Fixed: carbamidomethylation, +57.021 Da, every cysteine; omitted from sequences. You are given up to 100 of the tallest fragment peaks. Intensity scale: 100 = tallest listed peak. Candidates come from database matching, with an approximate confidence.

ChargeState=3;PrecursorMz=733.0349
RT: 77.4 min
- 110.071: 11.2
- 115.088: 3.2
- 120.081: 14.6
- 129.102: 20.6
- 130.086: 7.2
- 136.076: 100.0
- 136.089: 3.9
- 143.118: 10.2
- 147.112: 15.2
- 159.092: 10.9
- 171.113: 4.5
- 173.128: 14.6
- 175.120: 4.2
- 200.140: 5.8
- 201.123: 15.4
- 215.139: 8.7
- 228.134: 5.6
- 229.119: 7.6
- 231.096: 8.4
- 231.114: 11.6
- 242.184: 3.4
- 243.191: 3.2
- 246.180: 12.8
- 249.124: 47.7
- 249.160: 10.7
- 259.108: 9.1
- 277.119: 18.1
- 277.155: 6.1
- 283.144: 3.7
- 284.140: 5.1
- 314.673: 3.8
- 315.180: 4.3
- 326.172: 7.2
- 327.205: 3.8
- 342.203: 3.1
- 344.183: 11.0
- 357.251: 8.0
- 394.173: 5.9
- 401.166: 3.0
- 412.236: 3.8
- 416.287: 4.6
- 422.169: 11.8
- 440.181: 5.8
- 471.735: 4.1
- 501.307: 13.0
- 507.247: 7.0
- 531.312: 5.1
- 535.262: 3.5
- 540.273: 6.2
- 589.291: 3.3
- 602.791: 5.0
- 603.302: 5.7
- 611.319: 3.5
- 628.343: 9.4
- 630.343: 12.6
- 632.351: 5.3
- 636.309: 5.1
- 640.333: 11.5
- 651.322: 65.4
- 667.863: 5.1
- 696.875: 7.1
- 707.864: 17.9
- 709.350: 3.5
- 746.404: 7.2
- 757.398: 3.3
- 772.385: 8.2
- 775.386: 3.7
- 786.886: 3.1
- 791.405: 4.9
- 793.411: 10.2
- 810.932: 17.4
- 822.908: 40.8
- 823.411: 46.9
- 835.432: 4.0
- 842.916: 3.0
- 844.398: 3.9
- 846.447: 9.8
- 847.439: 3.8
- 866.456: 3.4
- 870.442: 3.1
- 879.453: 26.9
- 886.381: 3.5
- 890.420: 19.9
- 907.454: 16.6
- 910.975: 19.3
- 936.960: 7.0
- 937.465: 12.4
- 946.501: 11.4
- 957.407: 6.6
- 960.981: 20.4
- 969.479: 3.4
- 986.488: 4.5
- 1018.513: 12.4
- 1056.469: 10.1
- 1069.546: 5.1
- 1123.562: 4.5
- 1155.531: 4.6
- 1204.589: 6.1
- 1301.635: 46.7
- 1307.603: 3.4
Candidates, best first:
1. EFYLTEIPWKDEDDAVVK (high)
Modifications: none; Mass error: +9.2 ppm; Intensity explained: 66%; Protein match: Coiled-coil domain-containing protein 141 (Ccdc141, E9Q8Q6); Order not fixed by the main ion series: E1-F2, E12-D13
Fragment assignments: y1 = 147.112, y2 = 246.180, y3^2 = 173.128, y4 = 416.287, y5 = 531.312, y7 = 775.386, y8 = 890.420, y9 = 1018.513, y10 = 1204.589, y10^2 = 602.791, y11 = 1301.635, y11^2 = 651.322, y12^2 = 707.864, y13^2 = 772.385, y14^2 = 822.908, y15^2 = 879.453, y16^2 = 960.981, b2 = 277.119, b3 = 440.181, y1-H2O = 129.102, y1-NH3 = 130.086, y6-H2O^2 = 314.673, y15-H2O^2 = 870.442, b2-H2O = 259.108, b3-H2O = 422.169, b4-H2O = 535.262, b5-H2O = 636.309, a2 = 249.124, internal AV-CO = 143.118, internal AV = 171.113, internal LT = 215.139, internal TE = 231.096, internal YL-CO = 249.160, internal YL = 277.155, internal PW = 284.140, internal WK = 315.180, internal LTE-H2O = 326.172, internal LTE = 344.183, internal DDAV = 401.166, internal PWK = 412.236, internal YLTE = 507.247, immonium F = 120.081, immonium Y = 136.076, immonium W = 159.092, y14^2 iso1 = 823.411

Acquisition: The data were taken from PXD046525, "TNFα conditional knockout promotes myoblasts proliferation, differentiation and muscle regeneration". Biological source: Mus musculus. Conditions of this sample: material: primary myoblasts; genotype: floxed control (Tnf flox); time: 2 days differentiation; extract: nuclear protein fraction. For digestion, trypsin was used. Which instrument and fragmentation? Orbitrap Exploris 480 and HCD.